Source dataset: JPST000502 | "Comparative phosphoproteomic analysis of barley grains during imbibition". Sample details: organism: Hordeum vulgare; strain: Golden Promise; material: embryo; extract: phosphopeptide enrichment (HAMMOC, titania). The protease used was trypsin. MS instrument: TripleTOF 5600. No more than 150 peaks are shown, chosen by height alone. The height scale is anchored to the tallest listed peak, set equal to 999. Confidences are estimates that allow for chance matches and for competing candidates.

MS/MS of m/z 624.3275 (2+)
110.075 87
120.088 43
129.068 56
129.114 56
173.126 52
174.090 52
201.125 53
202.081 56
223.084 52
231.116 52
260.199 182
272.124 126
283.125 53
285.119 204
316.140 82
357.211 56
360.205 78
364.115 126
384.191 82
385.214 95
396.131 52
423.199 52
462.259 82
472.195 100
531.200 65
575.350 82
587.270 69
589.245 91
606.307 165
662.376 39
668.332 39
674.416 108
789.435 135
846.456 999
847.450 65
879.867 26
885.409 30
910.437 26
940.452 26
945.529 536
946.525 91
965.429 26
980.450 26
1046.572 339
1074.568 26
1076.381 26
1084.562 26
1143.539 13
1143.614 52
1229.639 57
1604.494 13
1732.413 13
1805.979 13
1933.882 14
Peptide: NSTVGDVLSDIK
Assignment confidence: confident
Mass error: -0.0 ppm
Bond coverage: 8 of 11
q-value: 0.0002
Residues the ladder does not order: N1-S2, S9-D10, I11-K12
Ion assignments: 260.199 y2, 462.259 y4, 575.350 y5, 674.416 y6, 789.435 y7, 846.456 y8, 945.529 y9, 1046.572 y10, 202.081 b2, 357.211 y3-H2O, 285.119 b3-H2O, 384.191 b4-H2O, 174.090 a2, 201.125 internal TV, 272.124 internal VGD, 946.525 y9 13C